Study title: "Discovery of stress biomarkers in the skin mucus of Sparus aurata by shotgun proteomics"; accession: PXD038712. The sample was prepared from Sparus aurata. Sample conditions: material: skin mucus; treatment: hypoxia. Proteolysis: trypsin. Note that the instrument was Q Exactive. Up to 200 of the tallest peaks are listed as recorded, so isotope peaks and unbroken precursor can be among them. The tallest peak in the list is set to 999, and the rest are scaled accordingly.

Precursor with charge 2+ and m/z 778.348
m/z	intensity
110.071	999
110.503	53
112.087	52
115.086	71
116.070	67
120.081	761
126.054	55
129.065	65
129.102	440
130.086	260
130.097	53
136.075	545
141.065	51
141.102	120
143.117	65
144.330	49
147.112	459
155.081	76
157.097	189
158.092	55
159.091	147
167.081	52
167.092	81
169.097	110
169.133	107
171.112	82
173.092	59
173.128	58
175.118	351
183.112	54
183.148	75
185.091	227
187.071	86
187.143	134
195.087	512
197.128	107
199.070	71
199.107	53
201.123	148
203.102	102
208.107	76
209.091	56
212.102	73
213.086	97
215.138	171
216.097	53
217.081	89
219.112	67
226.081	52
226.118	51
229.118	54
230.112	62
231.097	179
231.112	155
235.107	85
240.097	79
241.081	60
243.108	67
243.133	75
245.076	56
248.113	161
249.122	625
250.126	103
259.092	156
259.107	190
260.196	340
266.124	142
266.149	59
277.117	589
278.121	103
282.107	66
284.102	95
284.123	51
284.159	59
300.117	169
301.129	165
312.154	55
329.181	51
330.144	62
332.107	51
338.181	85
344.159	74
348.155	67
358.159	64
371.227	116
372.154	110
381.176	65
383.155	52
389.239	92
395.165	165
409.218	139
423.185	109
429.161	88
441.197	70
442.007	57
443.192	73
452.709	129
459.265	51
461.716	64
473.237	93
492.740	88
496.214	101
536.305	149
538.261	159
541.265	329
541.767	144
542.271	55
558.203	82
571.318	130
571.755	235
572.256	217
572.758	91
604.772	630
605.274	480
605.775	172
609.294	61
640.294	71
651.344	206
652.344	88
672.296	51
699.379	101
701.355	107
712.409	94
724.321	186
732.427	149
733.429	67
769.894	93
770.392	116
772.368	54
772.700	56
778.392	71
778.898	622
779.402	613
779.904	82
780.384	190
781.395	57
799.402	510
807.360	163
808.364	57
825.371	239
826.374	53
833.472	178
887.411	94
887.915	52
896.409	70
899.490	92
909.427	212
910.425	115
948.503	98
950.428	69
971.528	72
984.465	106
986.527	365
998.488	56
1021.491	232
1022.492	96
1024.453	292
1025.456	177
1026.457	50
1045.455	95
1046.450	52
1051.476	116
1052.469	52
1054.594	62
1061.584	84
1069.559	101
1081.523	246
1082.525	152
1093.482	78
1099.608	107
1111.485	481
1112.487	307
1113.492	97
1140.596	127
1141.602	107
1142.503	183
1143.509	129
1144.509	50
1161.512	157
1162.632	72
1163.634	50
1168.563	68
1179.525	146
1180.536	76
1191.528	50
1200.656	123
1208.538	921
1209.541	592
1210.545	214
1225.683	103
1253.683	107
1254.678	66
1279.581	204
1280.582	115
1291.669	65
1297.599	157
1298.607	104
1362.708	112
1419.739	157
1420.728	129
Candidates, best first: {"EFAPSDEELEAYR": "99%"}
PTMs: none; Monoisotopic mass: 1554.6838 Da; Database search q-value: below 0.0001; Protein match: Sperm-associated antigen 7 homolog (SPAG7, A0A671YT78); Location: 110-122; Observed mass: 1554.681 Da; Order not fixed by the main ion series: E1-F2
Explained peaks:
  1208.538 y10
  120.081 imm F
  604.772 y10^2+
  249.122 a2
  1209.541 y10 M+1
  277.117 b2
  136.075 imm Y
  1111.485 y9
  605.274 y10^2+ M+1
  175.118 y1
  1112.487 y9 M+1
  1024.453 y8
  1210.545 y10 M+2
  909.427 y7
  651.344 y5
  1279.581 y11
  780.384 y6
  259.107 b2-H2O
  1025.456 y8 M+1
  605.775 y10^2+ M+2
  300.117 int PSD
  538.261 y4
  409.218 y3
  910.425 y7 M+1
  1280.582 y11 M+1
  250.126 a2 M+1
  278.121 b2 M+1
  1113.492 y9 M+2
  429.161 int PSDE
  652.344 y5 M+1
  338.181 y2
  558.203 int PSDEE
  1093.482 y9-H2O
  640.294 y11^2+
  348.155 b3
  282.107 int PSD-H2O
  330.144 b3-H2O
  158.092 y1-NH3
  112.087 imm R-NH3
  332.107 int SDE
  1026.457 y8 M+2